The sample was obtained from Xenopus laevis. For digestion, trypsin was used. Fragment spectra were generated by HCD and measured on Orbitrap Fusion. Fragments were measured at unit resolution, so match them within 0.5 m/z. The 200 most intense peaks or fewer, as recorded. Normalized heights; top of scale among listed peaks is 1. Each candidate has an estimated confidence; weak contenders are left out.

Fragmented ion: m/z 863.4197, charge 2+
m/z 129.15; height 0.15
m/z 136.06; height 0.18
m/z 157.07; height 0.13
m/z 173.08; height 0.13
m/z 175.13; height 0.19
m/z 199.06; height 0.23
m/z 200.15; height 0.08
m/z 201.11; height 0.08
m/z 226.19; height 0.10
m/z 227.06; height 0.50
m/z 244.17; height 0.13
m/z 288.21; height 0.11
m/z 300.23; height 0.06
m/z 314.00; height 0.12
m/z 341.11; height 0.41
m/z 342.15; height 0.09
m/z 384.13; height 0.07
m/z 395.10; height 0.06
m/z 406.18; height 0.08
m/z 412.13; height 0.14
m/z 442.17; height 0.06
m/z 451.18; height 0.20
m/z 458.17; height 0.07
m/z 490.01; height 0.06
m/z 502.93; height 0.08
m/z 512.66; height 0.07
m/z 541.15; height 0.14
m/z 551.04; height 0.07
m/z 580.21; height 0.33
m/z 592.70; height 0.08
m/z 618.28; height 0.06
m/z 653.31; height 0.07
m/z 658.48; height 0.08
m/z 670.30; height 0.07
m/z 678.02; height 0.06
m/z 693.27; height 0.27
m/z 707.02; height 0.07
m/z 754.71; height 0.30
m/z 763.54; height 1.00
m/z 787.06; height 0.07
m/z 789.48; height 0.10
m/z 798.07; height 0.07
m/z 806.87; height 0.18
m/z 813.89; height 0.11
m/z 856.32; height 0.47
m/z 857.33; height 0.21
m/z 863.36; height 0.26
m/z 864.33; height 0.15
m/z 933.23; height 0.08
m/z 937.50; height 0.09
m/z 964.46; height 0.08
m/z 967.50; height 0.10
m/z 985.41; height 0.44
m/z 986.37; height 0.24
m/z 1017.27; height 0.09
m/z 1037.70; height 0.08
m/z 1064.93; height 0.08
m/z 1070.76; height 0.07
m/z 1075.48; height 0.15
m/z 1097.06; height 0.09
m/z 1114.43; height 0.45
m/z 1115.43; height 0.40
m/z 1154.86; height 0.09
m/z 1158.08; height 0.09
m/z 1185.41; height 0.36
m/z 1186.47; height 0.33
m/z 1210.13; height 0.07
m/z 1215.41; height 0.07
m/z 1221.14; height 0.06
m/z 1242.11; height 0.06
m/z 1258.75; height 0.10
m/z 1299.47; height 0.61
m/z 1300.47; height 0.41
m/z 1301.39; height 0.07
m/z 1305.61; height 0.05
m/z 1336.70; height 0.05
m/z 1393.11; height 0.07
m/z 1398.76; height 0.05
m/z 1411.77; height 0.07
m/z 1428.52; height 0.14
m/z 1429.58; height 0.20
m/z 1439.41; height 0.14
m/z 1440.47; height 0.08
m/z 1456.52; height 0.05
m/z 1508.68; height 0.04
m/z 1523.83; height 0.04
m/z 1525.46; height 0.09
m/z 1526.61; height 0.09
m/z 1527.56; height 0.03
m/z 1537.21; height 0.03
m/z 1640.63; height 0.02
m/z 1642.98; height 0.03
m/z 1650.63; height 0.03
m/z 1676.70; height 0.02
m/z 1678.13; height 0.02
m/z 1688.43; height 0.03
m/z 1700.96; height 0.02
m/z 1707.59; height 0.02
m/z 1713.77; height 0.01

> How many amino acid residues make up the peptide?
The peptide has 14 residues.

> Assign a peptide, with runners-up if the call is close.
LSPENAEEYIEYLR, 0.99

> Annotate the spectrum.
- 136.06: Imm-Y
- 157.07: y1-H2O+
- 173.08: a2+
- 175.13: y1+
- 201.11: b2+
- 288.21: y2+
- 451.18: y3+
- 541.15: b5+
- 580.21: y4+
- 693.27: y5+
- 763.54: y12++
- 806.87: y13++
- 856.32: y6+
- 857.33: y6+ M+1
- 985.41: y7+
- 986.37: y7+ M+1
- 1114.43: y8+
- 1185.41: y9+
- 1186.47: y9+ M+1
- 1299.47: y10+
- 1300.47: y10+ M+1
- 1428.52: y11+
- 1508.68: y12-NH3+

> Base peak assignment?
mz=763.54; ion=y12++; description=the last 12 residues (PENAEEYIEYLR), charge 2+

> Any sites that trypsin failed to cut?
There are none.

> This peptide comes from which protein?
Pre-mRNA-splicing factor SYF1 (xab2.L, A0JPH9), residues 166 to 179.